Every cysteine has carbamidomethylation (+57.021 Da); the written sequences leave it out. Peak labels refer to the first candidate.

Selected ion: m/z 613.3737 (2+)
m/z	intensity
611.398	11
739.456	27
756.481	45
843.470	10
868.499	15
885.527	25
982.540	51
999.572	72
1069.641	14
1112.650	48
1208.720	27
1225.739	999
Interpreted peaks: 756.481 is y7, 885.527 is y8 +E, 999.572 is y9 +N, 1112.650 is y10 +I, 611.398 is y5-17, 739.456 is y7-17, 868.499 is y8-17, 982.540 is y9-17, 1225.739 is parent
Proposed sequence: IINEGAAILRR (0.90)
Modified residues: none
Formula: C53H96N18O15
Precursor error: +2.1 ppm
Intensity explained: 96%
Bonds covered: 4 of 10
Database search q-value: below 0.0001
Protein match: Serine/threonine-protein phosphatase 2B catalytic subunit beta isoform (Ppp3cb, P48453)
Residues: 73-83
Taxon: Mus musculus

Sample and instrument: The sample derives from Mus musculus. Recorded for this sample: extract: BONCAT-labelled protein enrichment (DBCO beads). Enzymatic digestion was performed using trypsin. The data come from timsTOF Pro.